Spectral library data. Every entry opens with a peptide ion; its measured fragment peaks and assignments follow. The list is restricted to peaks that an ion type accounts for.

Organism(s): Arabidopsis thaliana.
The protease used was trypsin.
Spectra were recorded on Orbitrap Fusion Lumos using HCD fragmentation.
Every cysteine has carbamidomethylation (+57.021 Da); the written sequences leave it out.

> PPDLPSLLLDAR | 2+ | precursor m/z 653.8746
175.118 ... 15 [y1], 195.113 ... 6 [b2], 246.156 ... 91 [y2], 280.165 ... 6 [internal LPS-18], 298.175 ... 6 [internal LPS], 310.139 ... 35 [b3], 395.228 ... 17 [a4], 423.224 ... 20 [b4], 605.341 ... 6 [y11^2], 639.373 ... 6 [internal PSLLLD]
787.463 ... 12 [y7], 884.518 ... 100 [y8], 997.604 ... 22 [y9], 1061.584 ... 15 [b10], 1112.619 ... 16 [y10], 1209.681 ... 26 [y11]
How sure: confident

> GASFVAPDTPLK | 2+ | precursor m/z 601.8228
120.081 ... 49 [immonium F], 129.066 ... 20 [b2], 129.103 ... 15 [y1-18], 147.113 ... 12 [y1], 198.087 ... 19 [b3-18], 216.099 ... 25 [b3], 314.139 ... 11 [internal PDT], 345.159 ... 33 [b4-18], 357.251 ... 62 [y3], 458.301 ... 36 [y4]
670.380 ... 69 [y6], 723.416 ... 11 [y7-18], 741.421 ... 100 [y7], 840.486 ... 43 [y8]
How sure: confident